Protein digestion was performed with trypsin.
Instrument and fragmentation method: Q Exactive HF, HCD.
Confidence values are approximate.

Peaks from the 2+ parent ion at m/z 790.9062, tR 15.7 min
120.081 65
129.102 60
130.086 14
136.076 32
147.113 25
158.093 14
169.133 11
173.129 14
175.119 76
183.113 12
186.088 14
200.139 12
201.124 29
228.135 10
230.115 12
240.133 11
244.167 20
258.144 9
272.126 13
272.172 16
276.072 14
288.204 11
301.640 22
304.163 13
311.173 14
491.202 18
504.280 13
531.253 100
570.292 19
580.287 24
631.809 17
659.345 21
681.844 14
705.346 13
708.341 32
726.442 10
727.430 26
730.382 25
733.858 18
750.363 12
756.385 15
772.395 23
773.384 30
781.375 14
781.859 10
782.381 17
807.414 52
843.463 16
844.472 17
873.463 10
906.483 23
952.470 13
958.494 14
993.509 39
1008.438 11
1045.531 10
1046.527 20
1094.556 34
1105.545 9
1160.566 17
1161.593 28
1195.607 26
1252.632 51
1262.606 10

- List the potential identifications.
  VTQGTTSVVQSFNRG, confident

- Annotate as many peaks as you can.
  120.081 -> imm. F, 173.129 -> a2, 183.113 -> b2-H2O, 201.124 -> b2, 311.173 -> b3-H2O, 570.292 -> b6-H2O, 580.287 -> y5, 681.844 -> y13-H2O^2+, 708.341 -> y6, 756.385 -> b8-H2O, 782.381 -> p-NH3^2+, 807.414 -> y7, 873.463 -> b9, 906.483 -> y8, 993.509 -> y9, 1094.556 -> y10, 1195.607 -> y11, 1252.632 -> y12